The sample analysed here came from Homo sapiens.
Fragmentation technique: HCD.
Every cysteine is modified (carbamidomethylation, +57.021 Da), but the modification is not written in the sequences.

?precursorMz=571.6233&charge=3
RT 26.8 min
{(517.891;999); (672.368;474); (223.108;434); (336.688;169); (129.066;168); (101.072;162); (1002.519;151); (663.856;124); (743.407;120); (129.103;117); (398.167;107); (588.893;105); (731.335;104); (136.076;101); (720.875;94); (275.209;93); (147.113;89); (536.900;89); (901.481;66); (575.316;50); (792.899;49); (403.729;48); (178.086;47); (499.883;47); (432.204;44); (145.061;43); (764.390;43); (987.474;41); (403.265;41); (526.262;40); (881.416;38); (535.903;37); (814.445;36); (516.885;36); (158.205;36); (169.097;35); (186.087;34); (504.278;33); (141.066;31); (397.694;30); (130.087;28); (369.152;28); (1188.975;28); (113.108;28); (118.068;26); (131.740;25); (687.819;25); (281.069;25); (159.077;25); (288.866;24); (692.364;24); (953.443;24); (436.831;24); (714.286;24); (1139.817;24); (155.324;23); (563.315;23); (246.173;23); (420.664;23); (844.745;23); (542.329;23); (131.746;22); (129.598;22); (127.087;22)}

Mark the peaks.
y7 = 672.37; y7++ = 336.69; b2 = 129.07; a2 = 101.07; y11 = 1002.52; y15++ = 663.86; y8 = 743.41; y1-H2O = 129.10; PAGGD internal = 398.17; y17++ = 720.88; y2 = 275.21; y1 = 147.11; y10 = 901.48; y6 = 575.32; y19++ = 792.90; y18++ = 764.39; PAGGDK internal = 526.26; b12-H2O = 881.42; y9 = 814.45; b3 = 186.09; y5 = 504.28; y1-NH3 = 130.09; b6-H2O = 369.15; y16++ = 692.36

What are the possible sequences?
#1 GAGSGGPGGLTSAAPAGGDKK (confidence 0.99)

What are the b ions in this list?
b2 and b3.

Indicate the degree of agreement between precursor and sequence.
Computed m/z 571.6236, giving -0.5 ppm error.

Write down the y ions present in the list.
y1, y2, y5, y6, y7, y8, y9, y10, y11, y15, y16, y17, y18 and y19.